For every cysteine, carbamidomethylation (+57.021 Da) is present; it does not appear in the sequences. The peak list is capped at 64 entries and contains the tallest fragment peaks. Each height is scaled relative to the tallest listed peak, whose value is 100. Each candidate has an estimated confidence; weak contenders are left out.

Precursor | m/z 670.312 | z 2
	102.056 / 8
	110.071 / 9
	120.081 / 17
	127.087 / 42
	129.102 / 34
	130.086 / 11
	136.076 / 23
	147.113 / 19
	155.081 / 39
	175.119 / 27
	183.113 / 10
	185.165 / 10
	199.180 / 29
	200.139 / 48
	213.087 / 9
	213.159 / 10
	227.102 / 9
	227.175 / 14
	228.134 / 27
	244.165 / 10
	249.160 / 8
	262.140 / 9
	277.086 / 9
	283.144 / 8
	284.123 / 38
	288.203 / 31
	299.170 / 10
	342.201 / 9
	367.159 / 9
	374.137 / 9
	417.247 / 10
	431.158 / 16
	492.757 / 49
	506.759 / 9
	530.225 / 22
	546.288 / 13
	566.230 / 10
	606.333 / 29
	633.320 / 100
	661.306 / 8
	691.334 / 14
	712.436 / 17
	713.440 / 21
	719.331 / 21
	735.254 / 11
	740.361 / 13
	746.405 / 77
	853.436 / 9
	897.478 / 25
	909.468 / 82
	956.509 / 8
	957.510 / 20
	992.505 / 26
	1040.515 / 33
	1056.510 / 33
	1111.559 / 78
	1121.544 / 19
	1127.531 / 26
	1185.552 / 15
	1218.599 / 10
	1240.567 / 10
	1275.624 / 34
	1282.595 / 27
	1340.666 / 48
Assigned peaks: [(175.119, "y1 +R"), (288.203, "y2 +I"), (417.247, "y3 +E"), (546.288, "y4 +E"), (633.320, "y5 +S"), (746.405, "y6 +I"), (909.468, "y7 +Y"), (1056.510, "y8 +M(ox)"), (1185.552, "y9 +E"), (1282.595, "y10 +P"), (155.081, "b2 +GP"), (284.123, "b3 +E"), (431.158, "b4 +M(ox)"), (992.505, "y8-CH4SO"), (1121.544, "y9-CH4SO"), (1218.599, "y10-CH4SO"), (367.159, "b4-CH4SO"), (530.225, "b5-CH4SO"), (127.087, "a2"), (661.306, "precursor-H2O++"), (374.137, "PEM(ox) internal"), (102.056, "imm. E"), (136.076, "imm. Y")]
Best candidate: GPEM(ox)YISEEIR (very high)
Elemental formula: C57H90N14O21S | Theoretical neutral mass: 1338.6126 Da | Explained intensity: 46% | Residues the ladder does not order: none

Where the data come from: Organism of origin: Arabidopsis thaliana. Sample details: strain: Col-0; material: root; treatment: biotin 150 µM, 1 h; extract: streptavidin pull-down of biotinylated proteins. Proteolytic enzyme: trypsin. The data come from Q Exactive HF. Note that fragments of known charge are reported as if singly charged.